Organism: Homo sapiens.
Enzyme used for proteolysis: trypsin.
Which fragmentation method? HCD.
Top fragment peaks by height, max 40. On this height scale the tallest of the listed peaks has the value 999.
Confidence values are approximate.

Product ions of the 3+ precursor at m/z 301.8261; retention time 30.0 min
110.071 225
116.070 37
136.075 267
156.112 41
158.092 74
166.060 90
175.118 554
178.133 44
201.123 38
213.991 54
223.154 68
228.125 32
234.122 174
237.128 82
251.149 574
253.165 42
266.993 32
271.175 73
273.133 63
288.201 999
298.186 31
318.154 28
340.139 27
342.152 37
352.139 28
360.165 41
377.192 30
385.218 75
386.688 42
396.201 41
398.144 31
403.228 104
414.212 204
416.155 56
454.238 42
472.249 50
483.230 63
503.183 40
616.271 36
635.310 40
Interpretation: LHYSN(+0.98)IR
Match confidence: 99%
Mods: deamidation on N5; Formula: C40H62N12O12; Precursor error: -5.0 ppm; Share of listed intensity explained: 77%; Cleavages seen: 5 of 6
Peak identities:
110.071 imm. H
136.075 imm. Y
158.092 y1-NH3
175.118 y1
223.154 a2
251.149 b2
271.175 y2-NH3
288.201 y2
385.218 y3-H2O
386.688 y6-H2O++
396.201 b3-H2O
403.228 y3
414.212 b3
472.249 y4-H2O
483.230 b4-H2O
503.183 int HYSN(+0.98)
616.271 b5
635.310 y5-H2O